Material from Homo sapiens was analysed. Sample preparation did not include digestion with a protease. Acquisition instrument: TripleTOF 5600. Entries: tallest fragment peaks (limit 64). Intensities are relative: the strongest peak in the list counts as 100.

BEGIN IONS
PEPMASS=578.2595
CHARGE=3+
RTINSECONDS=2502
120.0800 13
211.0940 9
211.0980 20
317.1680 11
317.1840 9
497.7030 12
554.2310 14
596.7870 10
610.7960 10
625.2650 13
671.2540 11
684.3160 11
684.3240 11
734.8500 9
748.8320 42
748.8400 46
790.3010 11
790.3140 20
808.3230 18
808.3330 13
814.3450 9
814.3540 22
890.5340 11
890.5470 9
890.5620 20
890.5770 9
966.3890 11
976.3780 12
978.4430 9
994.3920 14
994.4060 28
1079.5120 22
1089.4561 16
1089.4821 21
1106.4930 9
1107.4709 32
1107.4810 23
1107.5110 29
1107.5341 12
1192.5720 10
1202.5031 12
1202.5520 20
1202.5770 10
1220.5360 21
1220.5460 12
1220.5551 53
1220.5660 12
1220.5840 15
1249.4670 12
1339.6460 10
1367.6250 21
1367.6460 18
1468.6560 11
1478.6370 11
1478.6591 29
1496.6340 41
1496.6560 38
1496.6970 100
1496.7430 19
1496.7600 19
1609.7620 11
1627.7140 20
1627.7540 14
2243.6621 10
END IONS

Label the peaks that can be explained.
1496.6970 b11
748.8400 b11^2
1478.6591 b11-H2O
1107.4810 b8
814.3540 b12^2
1367.6250 b10
1089.4821 b8-H2O
790.3140 b6-H2O
1202.5520 b9-H2O
1627.7140 b12
808.3230 b6
554.2310 b8^2
994.3920 b7
120.0800 Imm-F
976.3780 b7-H2O
1220.5660 b9
497.7030 b7^2
684.3240 b10^2
671.2540 b5
966.3890 a7
610.7960 b9^2
1339.6460 a10
1192.5720 a9

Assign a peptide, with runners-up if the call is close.
ESWMHHWLLFEMS
Match probability: 0.99

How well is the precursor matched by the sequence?
Theoretical m/z 578.2585; mass error +1.7 ppm.